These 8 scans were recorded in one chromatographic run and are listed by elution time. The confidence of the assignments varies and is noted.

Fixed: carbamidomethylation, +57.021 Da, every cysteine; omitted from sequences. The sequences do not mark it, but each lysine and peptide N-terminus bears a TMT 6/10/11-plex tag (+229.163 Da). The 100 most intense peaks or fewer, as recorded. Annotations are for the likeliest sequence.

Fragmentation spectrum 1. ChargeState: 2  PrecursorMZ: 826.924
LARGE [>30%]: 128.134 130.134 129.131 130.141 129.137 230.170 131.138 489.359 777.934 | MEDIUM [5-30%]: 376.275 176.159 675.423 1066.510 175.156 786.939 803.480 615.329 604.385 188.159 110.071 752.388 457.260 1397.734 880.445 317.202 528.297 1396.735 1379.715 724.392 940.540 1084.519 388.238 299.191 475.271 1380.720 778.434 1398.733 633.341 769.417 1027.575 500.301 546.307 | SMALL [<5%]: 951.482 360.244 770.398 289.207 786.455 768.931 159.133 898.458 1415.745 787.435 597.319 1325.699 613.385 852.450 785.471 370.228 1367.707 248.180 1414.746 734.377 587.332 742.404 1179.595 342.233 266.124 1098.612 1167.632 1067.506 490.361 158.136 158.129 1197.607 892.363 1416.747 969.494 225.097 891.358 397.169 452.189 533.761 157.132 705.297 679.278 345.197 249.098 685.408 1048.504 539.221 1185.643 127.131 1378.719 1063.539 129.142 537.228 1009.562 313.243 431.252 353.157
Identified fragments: 376.275 y1 +K | 489.359 y2 +I | 604.385 y3 +D | 675.423 y4 +A | 803.480 y5 +Q | 940.540 y6 +H | 1027.575 y7 +S | 1098.612 y8 +A | 1185.643 y9 +S | 397.169 b1 +S[Phospho] | 785.471 y5-H2O | 786.455 y5-NH3 | 1009.562 y7-H2O | 1167.632 y9-H2O | 370.228 b2-H3PO4 | 457.260 b3-H3PO4 | 537.228 b3-H2O | 528.297 b4-H3PO4 | 615.329 b5-H3PO4 | 752.388 b6-H3PO4 | 880.445 b7-H3PO4 | 951.482 b8-H3PO4 | 1066.510 b9-H3PO4 | 533.761 b9-H3PO4^2+ | 1179.595 b10-H3PO4 | 777.934 precursor-H3PO4^2+ | 225.097 internal SH | 266.124 internal HQ | 353.157 internal SHQ | 452.189 internal HQAD | 110.071 immonium H | 230.170 tag ion | 127.131 reporter ion | 128.134 reporter ion | 129.131 reporter ion | 129.137 reporter ion | 129.142 reporter ion | 130.134 reporter ion | 130.141 reporter ion | 131.138 reporter ion | 490.361 y2 isotope | 778.434 precursor-H3PO4^2+ isotope | 1067.506 b9-H3PO4 isotope
Potential peptides: {"S[Phospho]ASASHQADIK": "uncertain, 55%", "SAS[Phospho]ASHQADIK": "outside chance, 30%", "SASAS[Phospho]HQADIK": "outside chance, 15%"}
Too few site-determining ions to place the modification firmly.

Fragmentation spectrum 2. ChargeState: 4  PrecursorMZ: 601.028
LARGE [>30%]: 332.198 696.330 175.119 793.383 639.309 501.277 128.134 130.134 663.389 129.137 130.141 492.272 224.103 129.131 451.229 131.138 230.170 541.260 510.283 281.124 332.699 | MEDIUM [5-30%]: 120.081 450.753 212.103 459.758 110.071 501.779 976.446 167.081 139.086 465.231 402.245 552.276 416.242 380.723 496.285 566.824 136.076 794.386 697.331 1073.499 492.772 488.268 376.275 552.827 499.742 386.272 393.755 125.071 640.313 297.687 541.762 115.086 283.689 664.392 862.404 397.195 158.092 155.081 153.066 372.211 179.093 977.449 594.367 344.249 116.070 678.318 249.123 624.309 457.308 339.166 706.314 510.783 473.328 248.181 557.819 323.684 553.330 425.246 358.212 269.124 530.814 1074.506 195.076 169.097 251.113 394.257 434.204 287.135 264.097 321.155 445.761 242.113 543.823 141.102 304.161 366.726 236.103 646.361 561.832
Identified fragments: 175.119 y1 +R | 304.161 y2 +E | 451.229 y3 +F | 552.276 y4 +T | 639.309 y5 +S | 696.330 y6 +G | 793.383 y7 +P | 397.195 y7^2+ | 386.272 b1 +R | 457.308 b2 +A | 594.367 b3 +H | 297.687 b3^2+ | 465.231 b6^2+ +S[Phospho]PA | 158.092 y1-NH3 | 287.135 y2-NH3 | 434.204 y3-NH3 | 678.318 y6-H2O | 862.404 y8-H3PO4 | 976.446 y9-H3PO4 | 1073.499 y10-H3PO4 | 663.389 b4-H3PO4 | 332.198 b4-H3PO4^2+ | 380.723 b5-H3PO4^2+ | 416.242 b6-H3PO4^2+ | 459.758 b7-H3PO4^2+ | 499.742 b7-H2O^2+ | 510.283 b8-H3PO4^2+ | 566.824 b9-H3PO4^2+ | 141.102 internal PA-CO | 155.081 internal PG | 169.097 internal PA | 212.103 internal PN | 224.103 internal PGS-H2O | 242.113 internal PGS | 249.123 internal TF | 110.071 immonium H | 120.081 immonium F | 230.170 tag ion | 128.134 reporter ion | 129.131 reporter ion | 129.137 reporter ion | 130.134 reporter ion | 130.141 reporter ion | 131.138 reporter ion | 332.699 b4-H3PO4^2+ isotope | 510.783 b8-H3PO4^2+ isotope | 640.313 y5 isotope | 664.392 b4-H3PO4 isotope | 697.331 y6 isotope | 794.386 y7 isotope | 977.449 y9-H3PO4 isotope | 1074.506 y10-H3PO4 isotope
Potential peptides: {"RAHS[Phospho]PASTLPNS[Phospho]PGSTFER": "secure, 99%"}

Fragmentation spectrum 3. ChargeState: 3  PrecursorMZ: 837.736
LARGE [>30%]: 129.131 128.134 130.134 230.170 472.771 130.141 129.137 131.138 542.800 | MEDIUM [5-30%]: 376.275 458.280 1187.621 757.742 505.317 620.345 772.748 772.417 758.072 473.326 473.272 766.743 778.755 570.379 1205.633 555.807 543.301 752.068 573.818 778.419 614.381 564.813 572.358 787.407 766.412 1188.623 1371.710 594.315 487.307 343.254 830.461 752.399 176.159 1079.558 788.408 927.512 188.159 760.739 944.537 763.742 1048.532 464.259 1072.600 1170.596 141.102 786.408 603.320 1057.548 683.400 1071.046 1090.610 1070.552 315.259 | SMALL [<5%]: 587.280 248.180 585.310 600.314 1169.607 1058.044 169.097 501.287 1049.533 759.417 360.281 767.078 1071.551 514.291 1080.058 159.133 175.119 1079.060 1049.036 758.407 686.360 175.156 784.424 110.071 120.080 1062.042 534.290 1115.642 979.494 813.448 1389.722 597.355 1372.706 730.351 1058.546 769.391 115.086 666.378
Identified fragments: 376.275 y1 +K | 505.317 y2 +E | 620.345 y3 +D | 944.537 y6 +PAR | 472.771 y6^2+ | 343.254 b1 +L | 458.280 b2 +D | 614.381 b3 +R | 487.307 y2-H2O | 603.320 y3-NH3 | 759.417 y4-NH3 | 927.512 y6-NH3 | 464.259 y6-NH3^2+ | 514.291 y7-H3PO4^2+ | 564.813 y8-H3PO4^2+ | 597.355 b3-NH3 | 683.400 b4-H3PO4 | 1072.600 b7-H3PO4 | 1187.621 b8-H3PO4 | 594.315 b8-H3PO4^2+ | 315.259 a1 | 120.080 immonium F | 230.170 tag ion | 128.134 reporter ion | 129.131 reporter ion | 129.137 reporter ion | 130.134 reporter ion | 130.141 reporter ion | 131.138 reporter ion | 473.272 y6^2+ isotope | 1188.623 b8-H3PO4 isotope
Potential peptides: {"LDRS[Phospho]FLEDTT[Phospho]PARDEK": "uncertain, 60%", "LDRSFLEDT[Phospho]T[Phospho]PARDEK": "outside chance, 35%"}
Too few site-determining ions to place the modification firmly.

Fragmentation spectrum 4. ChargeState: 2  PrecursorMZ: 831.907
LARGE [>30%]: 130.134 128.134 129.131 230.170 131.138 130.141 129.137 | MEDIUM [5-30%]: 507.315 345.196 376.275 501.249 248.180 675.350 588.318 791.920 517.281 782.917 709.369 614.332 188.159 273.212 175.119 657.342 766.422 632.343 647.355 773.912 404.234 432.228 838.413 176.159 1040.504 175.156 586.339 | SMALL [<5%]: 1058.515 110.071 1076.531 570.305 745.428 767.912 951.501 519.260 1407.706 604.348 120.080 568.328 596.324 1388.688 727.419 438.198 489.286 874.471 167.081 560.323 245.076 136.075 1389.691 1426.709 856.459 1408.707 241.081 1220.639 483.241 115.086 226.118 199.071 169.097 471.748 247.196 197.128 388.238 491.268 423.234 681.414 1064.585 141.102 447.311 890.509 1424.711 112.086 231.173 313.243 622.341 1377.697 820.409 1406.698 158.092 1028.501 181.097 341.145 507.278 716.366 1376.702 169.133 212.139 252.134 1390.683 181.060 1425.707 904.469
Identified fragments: 376.275 y1 +K | 507.315 y2 +M | 622.341 y3 +D | 709.369 y4 +S | 838.413 y5 +E | 951.501 y6 +L | 1064.585 y7 +L | 345.196 b1 +D | 432.228 b2 +S | 820.409 y5-H2O | 1220.639 y9-H3PO4 | 501.249 b3-H3PO4 | 614.332 b4-H3PO4 | 727.419 b5-H3PO4 | 856.459 b6-H3PO4 | 1058.515 b8-H3PO4 | 404.234 a2 | 782.917 precursor-H3PO4^2+ | 230.170 tag ion | 128.134 reporter ion | 129.131 reporter ion | 129.137 reporter ion | 130.134 reporter ion | 130.141 reporter ion | 131.138 reporter ion | 231.173 tag ion isotope
Potential peptides: {"DSS[Phospho]LLESDMK": "secure, 98%"}

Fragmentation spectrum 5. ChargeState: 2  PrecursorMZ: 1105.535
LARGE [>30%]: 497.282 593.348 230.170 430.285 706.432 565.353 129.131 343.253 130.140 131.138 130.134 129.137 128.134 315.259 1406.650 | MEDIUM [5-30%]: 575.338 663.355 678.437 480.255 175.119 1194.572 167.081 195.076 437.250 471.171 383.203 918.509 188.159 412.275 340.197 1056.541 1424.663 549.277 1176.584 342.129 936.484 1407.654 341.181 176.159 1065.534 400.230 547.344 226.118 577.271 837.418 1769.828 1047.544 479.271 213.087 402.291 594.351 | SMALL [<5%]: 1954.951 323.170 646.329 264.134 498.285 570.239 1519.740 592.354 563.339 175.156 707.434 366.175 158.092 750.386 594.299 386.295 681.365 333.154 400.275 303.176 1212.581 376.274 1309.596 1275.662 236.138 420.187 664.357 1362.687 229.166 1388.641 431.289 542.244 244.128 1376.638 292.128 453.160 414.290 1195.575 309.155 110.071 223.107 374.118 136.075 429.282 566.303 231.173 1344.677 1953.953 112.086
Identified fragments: 175.119 y1 +R | 303.176 y2 +Q | 400.230 y3 +P | 497.282 y4 +P | 343.253 b1 +I | 430.285 b2 +S | 593.348 b3 +Y | 706.432 b4 +I | 918.509 b6 +PD | 1047.544 b7 +E | 1275.662 b9 +EV | 1362.687 b10 +S | 158.092 y1-NH3 | 383.203 y3-NH3 | 479.271 y4-H2O | 480.255 y4-NH3 | 566.303 y5-H3PO4 | 663.355 y6-H3PO4 | 750.386 y7-H3PO4 | 837.418 y8-H3PO4 | 936.484 y9-H3PO4 | 1065.534 y10-H3PO4 | 1194.572 y11-H3PO4 | 1309.596 y12-H3PO4 | 1406.650 y13-H3PO4 | 1519.740 y14-H3PO4 | 1769.828 y16-H3PO4 | 412.275 b2-H2O | 575.338 b3-H2O | 1344.677 b10-H2O | 315.259 a1 | 402.291 a2 | 565.353 a3 | 678.437 a4 | 1056.541 precursor-H3PO4^2+ | 213.087 internal PD | 226.118 internal PQ | 323.170 internal PPQ | 342.129 internal PDE | 374.118 internal DEE | 471.171 internal PDEE | 570.239 internal PDEEV | 112.086 immonium R-NH3 | 136.075 immonium Y | 230.170 tag ion | 128.134 reporter ion | 129.131 reporter ion | 129.137 reporter ion | 130.134 reporter ion | 130.140 reporter ion | 131.138 reporter ion | 231.173 tag ion isotope | 431.289 b2 isotope | 498.285 y4 isotope | 594.351 b3 isotope | 664.357 y6-H3PO4 isotope | 707.434 b4 isotope | 1195.575 y11-H3PO4 isotope | 1407.654 y13-H3PO4 isotope
Potential peptides: {"ISYIPDEEVSSPS[Phospho]PPQR": "favoured, 75%", "ISYIPDEEVSS[Phospho]PSPPQR": "outside chance, 20%"}
Too few site-determining ions to place the modification firmly.

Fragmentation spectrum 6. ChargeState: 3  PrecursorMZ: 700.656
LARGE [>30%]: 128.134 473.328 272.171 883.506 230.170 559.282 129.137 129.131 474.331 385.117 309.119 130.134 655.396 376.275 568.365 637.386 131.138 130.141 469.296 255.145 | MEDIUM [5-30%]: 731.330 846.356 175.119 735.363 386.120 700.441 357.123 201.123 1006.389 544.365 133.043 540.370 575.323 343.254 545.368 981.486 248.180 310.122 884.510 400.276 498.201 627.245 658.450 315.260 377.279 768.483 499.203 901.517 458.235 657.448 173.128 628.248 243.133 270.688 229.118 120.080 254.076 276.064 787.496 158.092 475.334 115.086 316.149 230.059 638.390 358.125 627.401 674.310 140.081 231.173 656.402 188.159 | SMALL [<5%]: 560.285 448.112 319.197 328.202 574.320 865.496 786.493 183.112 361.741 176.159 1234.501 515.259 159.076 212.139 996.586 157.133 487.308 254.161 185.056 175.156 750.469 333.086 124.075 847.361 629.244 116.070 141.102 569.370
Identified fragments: 175.119 y1 +R | 272.171 y2 +P | 458.235 y4 +GE | 559.282 y5 +T | 674.310 y6 +D | 731.330 y7 +G | 846.356 y8 +D | 1006.389 y9 +C | 1234.501 y11 +DL | 343.254 b1 +L | 400.276 b2 +G | 981.486 b7 | 158.092 y1-NH3 | 254.161 y2-H2O | 255.145 y2-NH3 | 469.296 b3-H3PO4 | 568.365 b4-H3PO4 | 655.396 b5-H3PO4 | 735.363 b5-H2O | 768.483 b6-H3PO4 | 883.506 b7-H3PO4 | 996.586 b8-H3PO4 | 315.260 a1 | 159.076 internal TG | 173.128 internal SL-CO | 183.112 internal SL-H2O | 201.123 internal SL | 229.118 internal LD | 276.064 internal CD | 316.149 internal SLD | 333.086 internal CDG | 448.112 internal CDGD | 133.043 immonium C(cam) | 230.170 tag ion | 128.134 reporter ion | 129.131 reporter ion | 129.137 reporter ion | 130.134 reporter ion | 130.141 reporter ion | 131.138 reporter ion | 231.173 tag ion isotope | 560.285 y5 isotope | 569.370 b4-H3PO4 isotope | 656.402 b5-H3PO4 isotope | 847.361 y8 isotope | 884.510 b7-H3PO4 isotope
Potential peptides: {"LGS[Phospho]VSLDLCDGDTGEPR": "probable, 95%", "LGSVS[Phospho]LDLCDGDTGEPR": "outside chance, 5%"}
Too few site-determining ions to place the modification firmly.

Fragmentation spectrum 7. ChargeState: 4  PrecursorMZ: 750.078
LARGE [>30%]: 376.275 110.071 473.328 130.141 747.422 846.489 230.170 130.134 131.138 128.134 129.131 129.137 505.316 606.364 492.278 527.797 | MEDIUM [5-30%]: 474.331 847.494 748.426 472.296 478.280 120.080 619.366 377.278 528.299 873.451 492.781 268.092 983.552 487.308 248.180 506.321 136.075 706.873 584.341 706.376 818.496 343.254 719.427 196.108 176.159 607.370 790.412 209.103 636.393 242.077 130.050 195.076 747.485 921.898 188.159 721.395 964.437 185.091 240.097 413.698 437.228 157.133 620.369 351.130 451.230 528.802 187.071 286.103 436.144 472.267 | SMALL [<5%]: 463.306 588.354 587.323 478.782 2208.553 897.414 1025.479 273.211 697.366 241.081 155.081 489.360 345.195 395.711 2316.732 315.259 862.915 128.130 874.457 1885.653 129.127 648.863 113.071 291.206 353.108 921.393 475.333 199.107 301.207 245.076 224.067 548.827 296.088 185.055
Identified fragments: 376.275 y1 +K | 505.316 y2 +E | 606.364 y3 +T | 721.395 y4 +D | 343.254 b1 +I | 472.296 b2 +E | 619.366 b3 +F | 747.422 b4 +Q | 846.489 b5 +V | 983.552 b6 +H | 492.278 b6^2+ | 527.797 b7^2+ +A | 584.341 b8^2+ +L | 648.863 b9^2+ +E | 706.376 b10^2+ +D | 487.308 y2-H2O | 588.354 y3-H2O | 790.412 y5-H3PO4 | 395.711 y5-H3PO4^2+ | 697.366 b10-H2O^2+ | 862.915 b13-H3PO4^2+ | 315.259 a1 | 719.427 a4 | 818.496 a5 | 187.071 internal GE | 209.103 internal HA | 245.076 internal ED | 451.230 internal HALE | 110.071 immonium H | 120.080 immonium F | 230.170 tag ion | 128.130 reporter ion | 128.134 reporter ion | 129.127 reporter ion | 129.131 reporter ion | 129.137 reporter ion | 130.134 reporter ion | 130.141 reporter ion | 131.138 reporter ion | 377.278 y1 isotope | 492.781 b6^2+ isotope | 506.321 y2 isotope | 528.299 b7^2+ isotope | 528.802 b7^2+ 2nd isotope | 607.370 y3 isotope | 620.369 b3 isotope | 706.873 b10^2+ isotope | 748.426 b4 isotope | 847.494 b5 isotope
Potential peptides: {"IEFQVHALEDES[Phospho]DGETS[Phospho]DTEK": "uncertain, 60%", "IEFQVHALEDESDGET[Phospho]S[Phospho]DTEK": "outside chance, 25%"}
Too few site-determining ions to place the modification firmly.

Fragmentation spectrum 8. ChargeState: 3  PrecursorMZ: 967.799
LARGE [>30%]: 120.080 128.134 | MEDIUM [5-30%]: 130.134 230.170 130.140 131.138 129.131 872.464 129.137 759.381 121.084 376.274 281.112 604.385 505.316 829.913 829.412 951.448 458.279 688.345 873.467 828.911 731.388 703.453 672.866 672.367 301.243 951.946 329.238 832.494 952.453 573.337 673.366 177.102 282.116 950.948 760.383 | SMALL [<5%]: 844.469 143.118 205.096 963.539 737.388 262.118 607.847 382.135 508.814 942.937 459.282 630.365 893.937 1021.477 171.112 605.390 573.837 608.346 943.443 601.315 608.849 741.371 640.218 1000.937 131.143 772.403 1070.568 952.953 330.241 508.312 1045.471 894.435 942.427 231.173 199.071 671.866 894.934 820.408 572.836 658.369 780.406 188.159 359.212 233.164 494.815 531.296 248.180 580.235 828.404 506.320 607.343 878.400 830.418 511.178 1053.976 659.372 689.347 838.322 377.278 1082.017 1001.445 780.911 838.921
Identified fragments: 376.274 y1 +K | 505.316 y2 +E | 604.385 y3 +V | 703.453 y4 +V | 832.494 y5 +E | 963.539 y6 +M | 359.212 b1 +E | 601.315 b3 +QN | 688.345 b4 +S | 759.381 b5 +A | 872.464 b6 +L | 1070.568 b8 +PT | 741.371 b5-H2O | 731.388 a5 | 844.469 a6 | 230.170 tag ion | 128.134 reporter ion | 129.131 reporter ion | 129.137 reporter ion | 130.134 reporter ion | 130.140 reporter ion | 131.138 reporter ion | 131.143 reporter ion | 231.173 tag ion isotope | 377.278 y1 isotope | 506.320 y2 isotope | 605.390 y3 isotope | 689.347 b4 isotope | 760.383 b5 isotope | 873.467 b6 isotope
Potential peptides: {"EQNSALPTS[Phospho]SQDEELMEVVEK": "uncertain, 50%", "EQNSALPTSS[Phospho]QDEELMEVVEK": "uncertain, 45%"}
Too few site-determining ions to place the modification firmly.

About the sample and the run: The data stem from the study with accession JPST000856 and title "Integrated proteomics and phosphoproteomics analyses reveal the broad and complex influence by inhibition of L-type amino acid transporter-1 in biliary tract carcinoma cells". Species of origin: Homo sapiens. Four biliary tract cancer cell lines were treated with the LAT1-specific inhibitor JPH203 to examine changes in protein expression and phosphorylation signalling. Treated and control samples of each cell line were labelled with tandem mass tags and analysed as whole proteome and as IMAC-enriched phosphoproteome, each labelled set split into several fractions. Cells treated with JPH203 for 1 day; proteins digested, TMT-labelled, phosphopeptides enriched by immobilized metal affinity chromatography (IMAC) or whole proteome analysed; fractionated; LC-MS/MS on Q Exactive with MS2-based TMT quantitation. Sample conditions: strain: KKU-213; material: biliary tract cancer cells; extract: IMAC phosphopeptide enrichment. Digestion was done with trypsin. Spectra were acquired on Q Exactive.